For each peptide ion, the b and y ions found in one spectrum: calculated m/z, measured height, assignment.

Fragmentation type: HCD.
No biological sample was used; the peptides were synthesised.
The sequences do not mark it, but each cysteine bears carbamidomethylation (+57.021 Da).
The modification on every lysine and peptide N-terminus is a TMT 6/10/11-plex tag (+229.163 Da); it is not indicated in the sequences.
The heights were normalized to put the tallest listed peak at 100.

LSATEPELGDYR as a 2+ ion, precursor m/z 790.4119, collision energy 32
175.1190: I = 9 <y1>
338.1823: I = 100 <y2>
343.2543: I = 17 <b1>
430.2863: I = 8 <b2>
501.3234: I = 7 <b3>
510.2307: I = 1 <y4>
602.3711: I = 8 <b4>
623.3148: I = 9 <y5>
731.4137: I = 34 <b5>
849.4101: I = 20 <y7>
957.5090: I = 12 <b7>
978.4527: I = 3 <y8>
1070.5931: I = 4 <b8>
1079.5004: I = 4 <y9>
1127.6146: I = 2 <b9>
1150.5375: I = 3 <y10>
1237.5696: I = 13 <y11>
1242.6415: I = 31 <b10>
1405.7048: I = 3 <b11>

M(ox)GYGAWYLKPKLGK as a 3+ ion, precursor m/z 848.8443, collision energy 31
376.2757: I = 23 <y1>
377.2056: I = 11 <b1>
433.2972: I = 18 <y2>
434.2271: I = 4 <b2>
500.8496: I = 54 <y5++>
546.3813: I = 15 <y3>
597.2904: I = 9 <b3>
679.4786: I = 41 <y6++>
725.3490: I = 13 <b5>
736.0206: I = 15 <y7++>
772.9204: I = 79 <b9++>
903.6392: I = 6 <y4>
910.5919: I = 19 <y9++>
911.4283: I = 10 <b6>
946.1105: I = 10 <y10++>
974.6212: I = 25 <y11++>
1000.0757: I = 5 <b11++>
1000.6919: I = 100 <y5>
1056.1528: I = 10 <y12++>
1056.6178: I = 15 <b12++>
1074.4916: I = 12 <b7>
1084.6636: I = 43 <y13++>
1187.5757: I = 9 <b8>
1357.9498: I = 11 <y6>
1544.8336: I = 5 <b9>

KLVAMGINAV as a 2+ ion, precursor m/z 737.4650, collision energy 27
189.1234: I = 2 <y2>
303.1663: I = 7 <y3>
473.2718: I = 1 <y5>
501.3327: I = 10 <b5++>
529.8434: I = 19 <b6++>
586.3855: I = 42 <b7++>
587.4281: I = 3 <b1>
604.3123: I = 3 <y6>
643.4070: I = 80 <b8++>
675.3494: I = 2 <y7>
678.9255: I = 100 <b9++>
700.5121: I = 2 <b2>
799.5806: I = 5 <b3>
870.6177: I = 6 <b4>
1001.6582: I = 5 <b5>
1058.6797: I = 4 <b6>
1171.7637: I = 8 <b7>
1285.8066: I = 1 <b8>

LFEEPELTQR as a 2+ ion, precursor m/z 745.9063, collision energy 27
175.1190: I = 59 <y1>
303.1775: I = 9 <y2>
343.2543: I = 100 <b1>
404.2252: I = 8 <y3>
490.3227: I = 29 <b2>
517.3093: I = 55 <y4>
619.3653: I = 47 <b3>
743.4046: I = 95 <y6>
748.4079: I = 100 <b4>
845.4606: I = 3 <b5>
872.4472: I = 29 <y7>
974.5032: I = 39 <b6>
1001.4898: I = 19 <y8>
1087.5873: I = 16 <b7>
1148.5582: I = 36 <y9>
1188.6350: I = 7 <b8>
1316.6936: I = 9 <b9>

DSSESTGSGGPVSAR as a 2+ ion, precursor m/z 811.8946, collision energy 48
175.1190: I = 100 <y1>
246.1561: I = 19 <y2>
333.1881: I = 15 <y3>
345.1971: I = 92 <b1>
394.2065: I = 2 <y9++>
432.2292: I = 41 <b2>
519.2612: I = 46 <b3>
529.3093: I = 8 <y5>
586.3307: I = 7 <y6>
643.3522: I = 8 <y7>
648.3038: I = 70 <b4>
730.3842: I = 3 <y8>
735.3358: I = 35 <b5>
787.4057: I = 7 <y9>
836.3835: I = 9 <b6>
888.4534: I = 3 <y10>
893.4050: I = 14 <b7>
975.4854: I = 6 <y11>
980.4370: I = 10 <b8>
1037.4585: I = 12 <b9>
1094.4800: I = 12 <b10>
1278.5920: I = 4 <y14>

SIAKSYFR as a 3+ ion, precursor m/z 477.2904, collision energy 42
175.1190: I = 100 <y1>
317.2022: I = 35 <b1>
322.1874: I = 10 <y2>
429.7943: I = 52 <b4++>
430.2863: I = 39 <b2>
465.2740: I = 5 <y5++>
473.3103: I = 68 <b5++>
485.2507: I = 9 <y3>
500.7925: I = 15 <y6++>
501.3234: I = 20 <b3>
554.8420: I = 25 <b6++>
557.3345: I = 9 <y7++>
572.2827: I = 13 <y4>
1000.5778: I = 3 <y6>

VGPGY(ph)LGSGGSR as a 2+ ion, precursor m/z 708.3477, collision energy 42
175.1190: I = 50 <y1>
262.1510: I = 14 <y2>
319.1725: I = 17 <y3>
329.2386: I = 100 <b1>
376.1939: I = 27 <y4>
386.2601: I = 59 <b2>
463.2259: I = 16 <y5>
467.1949: I = 2 <y9++>
483.3128: I = 2 <b3>
515.7213: I = 5 <y10++>
520.2474: I = 22 <y6>
540.3343: I = 26 <b4>
544.2321: I = 1 <y11++>
633.3315: I = 15 <y7>
783.3640: I = 26 <b5>
876.3611: I = 3 <y8>
896.4481: I = 7 <b6>
933.3826: I = 8 <y9>
953.4695: I = 8 <b7>
1030.4353: I = 17 <y10>
1040.5016: I = 2 <b8>
1087.4568: I = 32 <y11>
1097.5229: I = 3 <b9>
1154.5444: I = 2 <b10>
1241.5765: I = 8 <b11>